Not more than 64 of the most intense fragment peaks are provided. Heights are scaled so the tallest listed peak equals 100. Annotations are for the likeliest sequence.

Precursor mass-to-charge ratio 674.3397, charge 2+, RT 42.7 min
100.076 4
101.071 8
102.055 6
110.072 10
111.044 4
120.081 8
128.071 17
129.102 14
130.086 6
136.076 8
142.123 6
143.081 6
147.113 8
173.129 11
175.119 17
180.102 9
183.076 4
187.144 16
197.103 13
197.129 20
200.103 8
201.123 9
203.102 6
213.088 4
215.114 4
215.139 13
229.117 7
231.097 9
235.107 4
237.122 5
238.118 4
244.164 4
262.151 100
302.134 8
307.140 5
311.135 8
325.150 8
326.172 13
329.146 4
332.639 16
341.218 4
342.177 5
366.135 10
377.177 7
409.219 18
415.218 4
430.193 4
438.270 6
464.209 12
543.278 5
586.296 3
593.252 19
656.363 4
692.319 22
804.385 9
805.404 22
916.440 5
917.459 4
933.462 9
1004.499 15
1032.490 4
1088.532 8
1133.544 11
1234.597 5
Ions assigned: {"101.071": "immonium Q", "102.055": "immonium E", "175.119": "y1", "187.144": "a2", "197.129": "b2-H2O", "200.103": "internal-AQ", "201.123": "internal-VE-CO", "203.102": "internal-TE-CO", "213.088": "internal-TE-H2O", "215.139": "b2", "229.117": "internal-VE", "231.097": "internal-TE", "262.151": "y2", "302.134": "internal-TEA", "311.135": "internal-EAQ-H2O", "326.172": "b3-H2O", "329.146": "internal-EAQ", "341.218": "internal-QLV", "377.177": "y3", "415.218": "b4", "430.193": "internal-TEAQ", "464.209": "y4", "543.278": "b5", "593.252": "y5", "656.363": "b6", "692.319": "y6", "805.404": "y7", "916.440": "y8-NH3", "933.462": "y8", "1004.499": "y9", "1133.544": "y10", "1234.597": "y11"}
Peptide call: ITEAQLVESN(deam)SR
Estimated confidence: 0.99
Other possibilities: nothing close
Mods: deamidation on N10
Calculated mass: 1346.6678 Da
Precursor mass error: -2.2 ppm
Measured neutral mass: 1346.665 Da
Order not shown by the fragments: none

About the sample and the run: Taxon: Drosophila melanogaster. Protease used: trypsin. Spectra from Q Exactive, fragmentation method HCD.